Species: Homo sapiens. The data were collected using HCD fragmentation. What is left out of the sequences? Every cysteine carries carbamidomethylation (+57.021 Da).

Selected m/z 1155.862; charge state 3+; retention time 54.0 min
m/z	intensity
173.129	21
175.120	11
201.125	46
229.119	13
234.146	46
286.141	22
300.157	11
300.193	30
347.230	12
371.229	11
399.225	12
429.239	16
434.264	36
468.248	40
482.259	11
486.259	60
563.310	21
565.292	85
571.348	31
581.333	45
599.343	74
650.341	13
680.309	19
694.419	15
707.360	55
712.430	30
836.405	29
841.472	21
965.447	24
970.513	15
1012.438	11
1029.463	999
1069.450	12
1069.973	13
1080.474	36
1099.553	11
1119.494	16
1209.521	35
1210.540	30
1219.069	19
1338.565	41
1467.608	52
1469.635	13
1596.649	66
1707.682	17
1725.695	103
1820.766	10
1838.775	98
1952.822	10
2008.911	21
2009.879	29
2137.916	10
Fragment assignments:
m/z 234.146: y2 +SK
m/z 347.230: y3 +I
m/z 434.264: y4 +S
m/z 563.310: y5 +E
m/z 650.341: y6 +S
m/z 707.360: y7 +G
m/z 836.405: y8 +E
m/z 965.447: y9 +E
m/z 1080.474: y10 +D
m/z 1209.521: y11 +E
m/z 1338.565: y12 +E
m/z 1467.608: y13 +E
m/z 1596.649: y14 +E
m/z 1725.695: y15 +E
m/z 1838.775: y16 +I
m/z 2137.916: y19 +EGI
m/z 1219.069: y22^2 +SIV
m/z 1707.682: y15-H2O
m/z 1820.766: y16-H2O
m/z 1210.540: y22-NH3^2
m/z 286.141: TSP internal
m/z 300.157: EGI internal
m/z 300.193: SIV internal
m/z 399.225: ITSP internal
m/z 429.239: SIVE internal
Assignment: [Carbamyl]-EGITSPEGSKSIVEGIIEEEEEDEEGSESISK, 80% or EGITSPEGSK[Carbamyl]SIVEGIIEEEEEDEEGSESISK, 10%
From protein: Protein phosphatase methylesterase 1 (PPME1, Q9Y570)
Organism: Homo sapiens